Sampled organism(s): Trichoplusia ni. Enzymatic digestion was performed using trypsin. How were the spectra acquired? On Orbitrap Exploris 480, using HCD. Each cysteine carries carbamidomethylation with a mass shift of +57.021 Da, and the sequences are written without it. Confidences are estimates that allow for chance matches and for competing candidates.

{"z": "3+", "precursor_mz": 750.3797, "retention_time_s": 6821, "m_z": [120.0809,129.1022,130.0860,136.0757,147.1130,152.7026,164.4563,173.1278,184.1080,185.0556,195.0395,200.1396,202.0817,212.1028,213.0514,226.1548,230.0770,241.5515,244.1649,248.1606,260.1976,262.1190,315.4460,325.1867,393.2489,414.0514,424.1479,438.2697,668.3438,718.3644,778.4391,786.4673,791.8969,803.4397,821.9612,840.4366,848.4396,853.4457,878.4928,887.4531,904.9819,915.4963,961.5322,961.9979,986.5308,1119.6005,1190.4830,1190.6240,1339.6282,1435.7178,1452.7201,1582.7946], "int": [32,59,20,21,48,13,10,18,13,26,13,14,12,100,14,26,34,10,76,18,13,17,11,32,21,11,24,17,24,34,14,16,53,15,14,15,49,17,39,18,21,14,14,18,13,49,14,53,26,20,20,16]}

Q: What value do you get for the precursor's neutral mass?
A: Mass (neutral) 2248.117 Da, computed as (m/z − 1.00728) × 3.

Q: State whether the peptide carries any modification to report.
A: No modification to report.

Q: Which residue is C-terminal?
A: K, lysine.

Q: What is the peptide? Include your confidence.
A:
1) DNPNLLFNMAGFECRILPK (prob. 0.99)

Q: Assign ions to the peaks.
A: 120.08 is immonium F | 129.10 is y1-H2O | 130.09 is y1-NH3 | 147.11 is y1 | 184.11 is NP-CO internal | 202.08 is a2 | 212.10 is NP internal | 213.05 is b2-NH3 | 226.15 is y2-H2O | 230.08 is b2 | 244.16 is y2 | 262.12 is FN internal | 325.19 is PNL internal | 424.15 is b4-NH3 | 438.27 is PNLL internal | 718.36 is y12++ | 786.47 is y6 | 791.90 is y13++ | 848.44 is y14++ | 904.98 is y15++ | 915.50 is y7 | 962.00 is y16++ | 1119.60 is y9 | 1190.62 is y10 | 1435.72 is y12 | 1582.79 is y13